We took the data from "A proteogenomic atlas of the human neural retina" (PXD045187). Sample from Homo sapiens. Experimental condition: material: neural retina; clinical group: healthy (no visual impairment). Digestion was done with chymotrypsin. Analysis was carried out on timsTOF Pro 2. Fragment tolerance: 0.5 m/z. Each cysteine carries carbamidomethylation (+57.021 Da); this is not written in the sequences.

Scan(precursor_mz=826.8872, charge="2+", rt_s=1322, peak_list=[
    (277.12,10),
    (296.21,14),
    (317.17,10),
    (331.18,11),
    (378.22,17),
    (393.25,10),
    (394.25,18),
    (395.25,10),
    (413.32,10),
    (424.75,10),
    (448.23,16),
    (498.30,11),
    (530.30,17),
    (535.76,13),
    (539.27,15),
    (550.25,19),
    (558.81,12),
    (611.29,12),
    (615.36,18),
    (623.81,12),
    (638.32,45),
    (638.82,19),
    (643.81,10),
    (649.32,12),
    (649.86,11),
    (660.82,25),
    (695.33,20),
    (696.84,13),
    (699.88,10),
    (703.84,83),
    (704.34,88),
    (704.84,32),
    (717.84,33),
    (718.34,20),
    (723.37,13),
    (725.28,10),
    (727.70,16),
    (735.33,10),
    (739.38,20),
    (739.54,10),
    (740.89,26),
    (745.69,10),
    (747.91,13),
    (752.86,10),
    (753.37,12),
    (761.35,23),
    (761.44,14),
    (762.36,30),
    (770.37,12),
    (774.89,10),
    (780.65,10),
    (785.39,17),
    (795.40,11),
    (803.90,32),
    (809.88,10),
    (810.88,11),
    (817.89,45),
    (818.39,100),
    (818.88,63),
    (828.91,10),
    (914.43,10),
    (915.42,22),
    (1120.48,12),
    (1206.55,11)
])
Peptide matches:
- FVMGVNHEKYDNSL (99%)
Mods: none; Elemental formula: C73H109N19O23S; Monoisotopic mass: 1651.7664 Da; Mass error: -4.0 ppm; Cleavages seen: 7 of 13; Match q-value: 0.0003; Cleavage: one end was not made by the enzyme; Order taken from the database: F1-V2, G4-H7, D11-N12, S13-L14
Peak labels: y4+ = 448.23, y5+ = 611.29, y6+ = 739.38, y11++ = 638.32, y12++ = 703.84, b3+ = 378.22, b7+ = 785.39, b8+ = 914.43, b12++ = 717.84, precursor-H2O++ = 817.89